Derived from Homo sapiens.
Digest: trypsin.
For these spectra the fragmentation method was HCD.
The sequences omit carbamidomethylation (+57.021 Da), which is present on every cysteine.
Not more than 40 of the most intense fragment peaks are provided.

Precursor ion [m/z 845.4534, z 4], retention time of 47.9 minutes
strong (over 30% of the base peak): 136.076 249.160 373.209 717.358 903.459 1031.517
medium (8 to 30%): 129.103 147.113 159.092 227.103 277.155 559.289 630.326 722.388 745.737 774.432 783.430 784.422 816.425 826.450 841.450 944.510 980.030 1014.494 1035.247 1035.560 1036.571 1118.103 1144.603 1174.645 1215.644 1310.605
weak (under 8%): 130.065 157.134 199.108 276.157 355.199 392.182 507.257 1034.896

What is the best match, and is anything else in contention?
YIDENQDRYIKKLAKWVAIQSVSAWPEK, probability 0.99

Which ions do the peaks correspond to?
129.103 is y1-H2O; 136.076 is imm(Y); 147.113 is y1; 159.092 is imm(W); 199.108 is internal-PE-CO; 227.103 is internal-PE; 249.160 is a2; 276.157 is y2; 277.155 is b2; 355.199 is y3-H2O; 373.209 is y3; 392.182 is b3; 507.257 is y9-H2O²⁺; 559.289 is y4; 630.326 is y5; 717.358 is y6; 745.737 is b18³⁺; 783.430 is b19³⁺; 816.425 is y7; 903.459 is y8; 1014.494 is y9-NH3; 1031.517 is y9; 1034.896 is y26³⁺; 1118.103 is b18²⁺; 1144.603 is y10; 1174.645 is b19²⁺; 1215.644 is y11; 1310.605 is b10

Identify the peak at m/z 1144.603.
The ion y10 accounts for m/z 1144.603: the last 10 residues (IQSVSAWPEK), charge 1+.

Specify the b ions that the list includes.
b2, b3, b10, b18 and b19.